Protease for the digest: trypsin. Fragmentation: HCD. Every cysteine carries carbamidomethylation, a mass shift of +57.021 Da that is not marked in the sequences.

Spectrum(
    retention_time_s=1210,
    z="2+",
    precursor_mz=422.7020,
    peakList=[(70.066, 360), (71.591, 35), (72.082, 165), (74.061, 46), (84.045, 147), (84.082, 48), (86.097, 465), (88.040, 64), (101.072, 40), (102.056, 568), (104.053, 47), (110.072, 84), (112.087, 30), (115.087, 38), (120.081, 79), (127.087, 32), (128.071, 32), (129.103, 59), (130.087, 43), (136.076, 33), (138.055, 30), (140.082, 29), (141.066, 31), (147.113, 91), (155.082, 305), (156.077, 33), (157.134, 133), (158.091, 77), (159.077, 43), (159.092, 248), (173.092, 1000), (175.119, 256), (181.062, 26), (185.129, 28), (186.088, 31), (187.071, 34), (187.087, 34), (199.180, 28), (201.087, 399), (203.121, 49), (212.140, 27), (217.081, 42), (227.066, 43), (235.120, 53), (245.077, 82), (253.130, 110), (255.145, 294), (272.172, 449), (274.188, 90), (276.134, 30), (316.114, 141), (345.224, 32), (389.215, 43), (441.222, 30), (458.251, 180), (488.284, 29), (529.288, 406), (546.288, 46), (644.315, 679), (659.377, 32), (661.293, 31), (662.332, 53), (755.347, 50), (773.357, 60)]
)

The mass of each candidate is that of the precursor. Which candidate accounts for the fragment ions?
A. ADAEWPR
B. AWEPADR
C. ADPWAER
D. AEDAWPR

AEDAWPR, listed as D.

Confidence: very high, 99%
Fragment ions: 70.066 immonium P | 84.045 immonium E-H2O | 88.040 immonium D | 102.056 immonium E | 112.087 immonium R-NH3 | 158.091 y1-NH3 | 159.077 int(DA-CO) | 159.092 immonium W | 173.092 a2 | 175.119 y1 | 187.071 int(DA) | 201.087 b2 | 217.081 int(ED-CO) | 227.066 int(ED-H2O) | 245.077 int(ED) | 255.145 y2-NH3 | 272.172 y2 | 316.114 b3 | 441.222 y3-NH3 | 458.251 y3 | 529.288 y4 | 644.315 y5 | 755.347 y6-H2O | 773.357 y6